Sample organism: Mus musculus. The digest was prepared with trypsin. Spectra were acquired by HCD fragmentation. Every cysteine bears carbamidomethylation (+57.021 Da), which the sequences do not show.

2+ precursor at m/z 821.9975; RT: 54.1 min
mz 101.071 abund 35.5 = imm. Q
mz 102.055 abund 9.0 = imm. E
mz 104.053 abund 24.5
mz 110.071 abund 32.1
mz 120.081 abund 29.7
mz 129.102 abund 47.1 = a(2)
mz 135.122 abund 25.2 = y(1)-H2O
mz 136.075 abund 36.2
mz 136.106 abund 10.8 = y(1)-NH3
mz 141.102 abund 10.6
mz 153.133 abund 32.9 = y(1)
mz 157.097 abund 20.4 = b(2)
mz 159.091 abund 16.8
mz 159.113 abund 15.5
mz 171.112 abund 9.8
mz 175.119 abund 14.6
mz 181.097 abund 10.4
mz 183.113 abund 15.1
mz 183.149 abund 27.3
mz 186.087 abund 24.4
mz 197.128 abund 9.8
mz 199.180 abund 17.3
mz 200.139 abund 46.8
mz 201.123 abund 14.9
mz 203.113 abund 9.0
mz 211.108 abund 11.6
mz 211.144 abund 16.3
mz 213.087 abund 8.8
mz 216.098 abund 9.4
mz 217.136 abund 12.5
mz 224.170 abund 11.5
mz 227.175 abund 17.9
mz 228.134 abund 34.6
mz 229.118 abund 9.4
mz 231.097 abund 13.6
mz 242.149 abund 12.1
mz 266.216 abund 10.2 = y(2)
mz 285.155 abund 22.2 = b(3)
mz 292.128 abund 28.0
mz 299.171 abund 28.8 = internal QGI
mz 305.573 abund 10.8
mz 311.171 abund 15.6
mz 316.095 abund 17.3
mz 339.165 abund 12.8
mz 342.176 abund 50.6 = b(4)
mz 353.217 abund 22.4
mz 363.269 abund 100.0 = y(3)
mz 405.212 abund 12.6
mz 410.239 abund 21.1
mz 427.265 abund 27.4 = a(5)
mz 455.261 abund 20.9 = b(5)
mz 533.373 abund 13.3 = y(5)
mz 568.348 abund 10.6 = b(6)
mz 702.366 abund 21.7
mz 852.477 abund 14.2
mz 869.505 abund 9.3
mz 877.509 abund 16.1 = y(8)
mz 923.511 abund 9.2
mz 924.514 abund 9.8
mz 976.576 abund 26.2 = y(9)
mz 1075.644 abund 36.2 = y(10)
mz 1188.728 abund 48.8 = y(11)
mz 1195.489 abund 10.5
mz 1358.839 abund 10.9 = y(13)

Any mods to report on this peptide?
Yes, the following: a heavy SILAC label on K16.

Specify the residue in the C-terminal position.
Lysine (K).

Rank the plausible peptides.
GVQGIIVVNTEGIPIK[Label:13C(6)] 0.99